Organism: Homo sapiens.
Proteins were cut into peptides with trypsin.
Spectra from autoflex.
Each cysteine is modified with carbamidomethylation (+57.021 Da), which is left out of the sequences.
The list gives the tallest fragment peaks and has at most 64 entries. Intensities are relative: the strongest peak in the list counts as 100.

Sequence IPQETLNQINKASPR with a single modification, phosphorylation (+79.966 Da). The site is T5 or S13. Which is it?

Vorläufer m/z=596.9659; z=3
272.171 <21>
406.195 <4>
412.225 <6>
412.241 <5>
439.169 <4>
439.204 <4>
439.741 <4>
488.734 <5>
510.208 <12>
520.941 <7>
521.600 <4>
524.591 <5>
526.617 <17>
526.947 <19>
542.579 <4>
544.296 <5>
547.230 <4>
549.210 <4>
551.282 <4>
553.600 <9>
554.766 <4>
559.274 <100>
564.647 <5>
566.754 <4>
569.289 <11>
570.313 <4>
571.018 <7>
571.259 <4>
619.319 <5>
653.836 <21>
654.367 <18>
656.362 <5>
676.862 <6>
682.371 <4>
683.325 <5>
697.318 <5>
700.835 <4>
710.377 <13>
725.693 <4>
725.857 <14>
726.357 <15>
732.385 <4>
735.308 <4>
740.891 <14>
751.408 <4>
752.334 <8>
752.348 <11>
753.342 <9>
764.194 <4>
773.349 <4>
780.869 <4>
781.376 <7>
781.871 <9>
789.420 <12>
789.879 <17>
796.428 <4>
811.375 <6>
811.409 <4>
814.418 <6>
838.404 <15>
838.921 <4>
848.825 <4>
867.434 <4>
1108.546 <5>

For y4 at 510.208, b5 at 569.289 and y6 at 752.348, S13 gives a match and placement on T5 gives none. So it is S13: IPQETLNQINKAS[+79.9663]PR.

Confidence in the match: almost certain, 99%
Fragment ions: y14+++ (559.274) | y2 (272.171) | y6-H3PO4 (654.367) | y13++ (789.879) | y12++ isotope (726.357) | y14++ (838.404) | y12++ (725.857) | y13-H3PO4++ (740.891) | b13-H3PO4++ (710.377) | y14-H3PO4++ (789.420) | y4 (510.208) | y6 (752.348) | b5 (569.289) | y13-NH3++ isotope (781.871) | y13-NH3++ (781.376) | y4-H3PO4 (412.225) | y12-H3PO4++ (676.862) | y8-NH3++ (488.734) | y6-NH3 (735.308) | y13-H2O++ (780.869) | b7 (796.428) | b5-H2O (551.282) | b6 (682.371) | y3 (439.169)